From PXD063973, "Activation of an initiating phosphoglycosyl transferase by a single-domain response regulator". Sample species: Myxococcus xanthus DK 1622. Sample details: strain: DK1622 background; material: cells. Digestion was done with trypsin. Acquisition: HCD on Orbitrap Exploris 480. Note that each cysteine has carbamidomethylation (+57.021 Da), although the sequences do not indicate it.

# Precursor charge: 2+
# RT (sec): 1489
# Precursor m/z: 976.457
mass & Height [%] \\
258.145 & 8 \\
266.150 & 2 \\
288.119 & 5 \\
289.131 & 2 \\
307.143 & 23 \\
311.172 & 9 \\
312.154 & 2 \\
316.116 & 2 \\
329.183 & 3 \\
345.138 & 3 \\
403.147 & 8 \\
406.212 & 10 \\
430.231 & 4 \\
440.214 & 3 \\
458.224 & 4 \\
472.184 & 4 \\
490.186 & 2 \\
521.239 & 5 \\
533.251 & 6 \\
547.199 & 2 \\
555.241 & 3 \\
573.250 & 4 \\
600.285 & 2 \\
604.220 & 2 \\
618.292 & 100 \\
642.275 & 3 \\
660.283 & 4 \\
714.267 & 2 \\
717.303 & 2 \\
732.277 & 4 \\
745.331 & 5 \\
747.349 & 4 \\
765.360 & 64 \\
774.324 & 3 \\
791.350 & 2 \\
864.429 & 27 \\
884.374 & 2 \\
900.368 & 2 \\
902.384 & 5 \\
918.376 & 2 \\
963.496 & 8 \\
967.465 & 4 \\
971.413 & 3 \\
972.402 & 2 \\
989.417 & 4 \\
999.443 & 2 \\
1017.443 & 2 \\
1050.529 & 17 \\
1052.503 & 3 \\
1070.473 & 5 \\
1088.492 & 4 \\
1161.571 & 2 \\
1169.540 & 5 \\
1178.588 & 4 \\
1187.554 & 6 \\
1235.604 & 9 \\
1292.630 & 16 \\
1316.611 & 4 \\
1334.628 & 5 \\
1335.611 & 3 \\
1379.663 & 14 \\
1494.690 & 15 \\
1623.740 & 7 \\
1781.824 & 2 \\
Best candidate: GISAEDSGGQSVVFPDVCK
Conf.: 99%
PTMs: only the fixed ones | Monoisotopic mass: 1950.8993 Da | Cleavages seen: 15 of 18 | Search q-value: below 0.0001 | Source protein: Uncharacterized protein (MXAN_2100, Q1DAJ5) | Location: 12-30 | Species: Myxococcus xanthus | Neutral mass: 1950.899 Da
Labelled peaks: b3 at 258.15 | SAE internal at 288.12 | y2-H2O at 289.13 | y2 at 307.14 | b4-H2O at 311.17 | PDV internal at 312.15 | AED internal at 316.12 | b4 at 329.18 | SAED internal at 403.15 | y3 at 406.21 | a5 at 430.23 | b5-H2O at 440.21 | b5 at 458.22 | PDVC internal at 472.18 | y4 at 521.24 | b6-H2O at 555.24 | b6 at 573.25 | y5-H2O at 600.29 | y5 at 618.29 | b7-H2O at 642.28 | b7 at 660.28 | b8 at 717.30 | y6-H2O at 747.35 | y6 at 765.36 | b9 at 774.32 | y7 at 864.43 | b10-H2O at 884.37 | b10 at 902.38 | y8 at 963.50 | b11-H2O at 971.41 | b11 at 989.42 | y9 at 1050.53 | b12-H2O at 1070.47 | b12 at 1088.49 | y10-NH3 at 1161.57 | b13-H2O at 1169.54 | y10 at 1178.59 | b13 at 1187.55 | y11 at 1235.60 | y12 at 1292.63 | b14-H2O at 1316.61 | b14 at 1334.63 | y13 at 1379.66 | y14 at 1494.69 | y15 at 1623.74